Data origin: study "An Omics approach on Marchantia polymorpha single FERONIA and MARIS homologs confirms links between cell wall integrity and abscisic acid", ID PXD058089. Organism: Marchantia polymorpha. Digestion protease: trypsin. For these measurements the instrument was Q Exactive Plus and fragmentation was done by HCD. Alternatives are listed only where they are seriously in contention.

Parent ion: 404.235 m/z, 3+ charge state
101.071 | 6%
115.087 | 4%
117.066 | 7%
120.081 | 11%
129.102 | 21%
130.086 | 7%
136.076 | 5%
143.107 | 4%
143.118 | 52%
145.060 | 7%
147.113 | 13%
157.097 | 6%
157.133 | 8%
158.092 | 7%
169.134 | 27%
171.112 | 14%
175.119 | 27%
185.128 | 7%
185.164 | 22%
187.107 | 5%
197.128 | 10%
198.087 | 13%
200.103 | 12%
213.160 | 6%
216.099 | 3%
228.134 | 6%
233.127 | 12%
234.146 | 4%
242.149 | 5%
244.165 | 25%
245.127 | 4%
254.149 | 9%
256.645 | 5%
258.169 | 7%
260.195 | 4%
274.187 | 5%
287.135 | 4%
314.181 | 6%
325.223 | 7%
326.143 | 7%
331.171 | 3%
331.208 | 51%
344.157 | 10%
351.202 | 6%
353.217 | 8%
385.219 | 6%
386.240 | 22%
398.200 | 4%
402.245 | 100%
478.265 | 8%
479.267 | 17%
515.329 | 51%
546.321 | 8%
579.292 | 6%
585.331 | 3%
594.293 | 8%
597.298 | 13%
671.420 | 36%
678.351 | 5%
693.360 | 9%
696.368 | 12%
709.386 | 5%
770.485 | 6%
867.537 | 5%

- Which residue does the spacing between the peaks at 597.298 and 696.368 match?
  A residue mass of 99.068, that of valine (V), matches the observed gap of 99.070.

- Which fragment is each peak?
  175.119 (y1) | 274.187 (y2) | 331.208 (y3) | 402.245 (y4) | 515.329 (y5) | 258.169 (y5++) | 671.420 (y7) | 770.485 (y8) | 867.537 (y9) | 145.060 (b2) | 216.099 (b3) | 344.157 (b4) | 597.298 (b7) | 696.368 (b8) | 158.092 (y1-NH3) | 314.181 (y3-NH3) | 385.219 (y4-NH3) | 198.087 (b3-H2O) | 326.143 (b4-H2O) | 579.292 (b7-H2O) | 678.351 (b8-H2O) | 117.066 (a2) | 129.102 (VG-CO internal) | 157.097 (VG internal) | 157.133 (IA-CO internal) | 169.134 (PV-CO internal) | 185.128 (IA internal) | 185.164 (VI-CO internal) | 197.128 (PV internal) | 200.103 (AQ internal) | 213.160 (VI internal) | 228.134 (AGV internal) | 242.149 (IAG internal) | 254.149 (PVG internal) | 287.135 (SAQ internal) | 353.217 (PVGV internal) | 101.071 (imm Q)

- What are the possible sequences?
  GSAQPVGVIAGVR
Confidence: high, 99%

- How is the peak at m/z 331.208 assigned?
  What appears at m/z 331.208 is y3, namely the last 3 residues (GVR), charge 1+.

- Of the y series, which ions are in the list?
  y1, y2, y3, y4, y5, y7, y8 and y9.

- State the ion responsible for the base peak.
  The ion at m/z 402.245 is y4, corresponding to the last 4 residues (AGVR), charge 1+.

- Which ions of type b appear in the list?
  b2, b3, b4, b7 and b8.